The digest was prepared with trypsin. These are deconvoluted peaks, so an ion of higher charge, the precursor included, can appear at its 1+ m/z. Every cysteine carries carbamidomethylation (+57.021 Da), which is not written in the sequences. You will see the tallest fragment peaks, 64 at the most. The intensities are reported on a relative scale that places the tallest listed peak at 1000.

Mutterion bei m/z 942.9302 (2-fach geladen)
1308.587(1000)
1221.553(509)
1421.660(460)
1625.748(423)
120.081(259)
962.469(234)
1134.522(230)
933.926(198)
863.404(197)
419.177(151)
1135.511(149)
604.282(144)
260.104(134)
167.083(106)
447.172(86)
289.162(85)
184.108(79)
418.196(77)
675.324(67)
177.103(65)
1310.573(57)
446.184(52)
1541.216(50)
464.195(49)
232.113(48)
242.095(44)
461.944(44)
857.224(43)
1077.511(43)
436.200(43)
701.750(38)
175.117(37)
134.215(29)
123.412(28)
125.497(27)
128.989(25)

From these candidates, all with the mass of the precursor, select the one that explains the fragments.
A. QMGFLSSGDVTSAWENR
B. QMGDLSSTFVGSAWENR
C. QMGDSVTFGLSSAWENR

QMGFLSSGDVTSAWENR, listed as A.

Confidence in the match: high
Peaks accounted for: y1 = 175.117; y2 = 289.162; y4 = 604.282; y5 = 675.324; y7 = 863.404; y8 = 962.469; y9 = 1077.511; y10 = 1134.522; y11 = 1221.553; y12 = 1308.587; y13 = 1421.660; y15 = 1625.748; b2 = 260.104; b4 = 464.195; b2-H2O = 242.095; b4-H2O = 446.184; b4-NH3 = 447.172; a2 = 232.113; a4 = 436.200; p-H2O(2+) = 933.926; imm. F = 120.081